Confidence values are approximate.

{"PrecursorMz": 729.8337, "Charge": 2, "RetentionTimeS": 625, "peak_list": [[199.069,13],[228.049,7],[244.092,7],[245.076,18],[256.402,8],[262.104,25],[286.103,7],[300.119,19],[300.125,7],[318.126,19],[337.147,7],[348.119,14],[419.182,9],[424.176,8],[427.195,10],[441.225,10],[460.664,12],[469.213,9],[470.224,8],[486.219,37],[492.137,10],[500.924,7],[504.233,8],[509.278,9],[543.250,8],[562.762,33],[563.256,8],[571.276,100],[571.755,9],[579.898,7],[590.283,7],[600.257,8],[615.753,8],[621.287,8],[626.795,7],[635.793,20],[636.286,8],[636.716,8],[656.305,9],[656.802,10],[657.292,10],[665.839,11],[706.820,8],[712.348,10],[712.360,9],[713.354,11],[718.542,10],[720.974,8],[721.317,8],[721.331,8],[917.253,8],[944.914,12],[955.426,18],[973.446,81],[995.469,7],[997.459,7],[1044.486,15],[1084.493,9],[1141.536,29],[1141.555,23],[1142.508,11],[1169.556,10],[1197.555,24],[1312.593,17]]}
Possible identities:
* TSEPAPDKEELDQ, 99%
Molecular formula: C60H95N15O27; Theoretical neutral mass: 1457.6522 Da; Mass error: +0.5 ppm; Explained intensity: 59%; Backbone bonds with an ion: 8 of 12; Measured neutral mass: 1457.653 Da; Stretches of unproven order: T1-S2, P6-E9
Explained peaks:
m/z 244.09: y2-H2O
m/z 245.08: y2-NH3
m/z 262.10: y2
m/z 300.12: b3-H2O
m/z 318.13: b3
m/z 469.21: b9-H2O²⁺
m/z 470.22: internal-PDKE
m/z 486.22: b5
m/z 504.23: y4
m/z 562.76: y10-NH3²⁺
m/z 571.28: y10²⁺
m/z 590.28: b11-H2O²⁺
m/z 626.80: y11-H2O²⁺
m/z 635.79: y11²⁺
m/z 656.80: b12²⁺
m/z 712.35: internal-PDKEEL
m/z 721.32: p-NH3²⁺
m/z 955.43: b9
m/z 973.45: y8
m/z 1044.49: y9
m/z 1084.49: b10
m/z 1141.54: y10
m/z 1197.56: b11
m/z 1312.59: b12

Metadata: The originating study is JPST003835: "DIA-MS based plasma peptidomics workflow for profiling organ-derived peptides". Species of origin: Mus musculus. Sample conditions: material: plasma; extract: endogenous peptide extract. No protease was used to prepare these peptides. Which instrument? timsTOF HT.